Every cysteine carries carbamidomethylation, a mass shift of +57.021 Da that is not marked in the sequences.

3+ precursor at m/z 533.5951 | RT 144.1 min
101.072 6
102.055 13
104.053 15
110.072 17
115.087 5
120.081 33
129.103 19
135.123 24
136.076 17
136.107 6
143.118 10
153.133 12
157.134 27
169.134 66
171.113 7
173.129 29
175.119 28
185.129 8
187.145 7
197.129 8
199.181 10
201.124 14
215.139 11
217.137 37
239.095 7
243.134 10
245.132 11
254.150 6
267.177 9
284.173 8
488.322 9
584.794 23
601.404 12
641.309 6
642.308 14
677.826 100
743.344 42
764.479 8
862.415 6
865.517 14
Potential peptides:
#1 LMADELERFTSMR, probability 99%
Modifications: none; Theoretical neutral mass: 1597.7592 Da; Share of listed intensity explained: 48%; From protein: Protein diaphanous homolog 1 (DIAPH1, O60610); Residues: 44-56; Neutral mass: 1597.763 Da; Residues whose order the peaks leave open: E5-R8, F9-M12
Interpreted peaks:
  175.119 y(1)
  641.309 y(5)
  584.794 y(9)(2+)
  642.308 y(10)(2+)
  677.826 y(11)(2+)
  743.344 y(12)(2+)
  245.132 b(2)
  217.137 a(2)
  215.139 int EL-28
  243.134 int EL
  102.055 immonium E
  104.053 immonium M
  120.081 immonium F

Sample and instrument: The biological material was derived from Homo sapiens. The protein sample was treated with trypsin for digestion. Acquired with HCD fragmentation.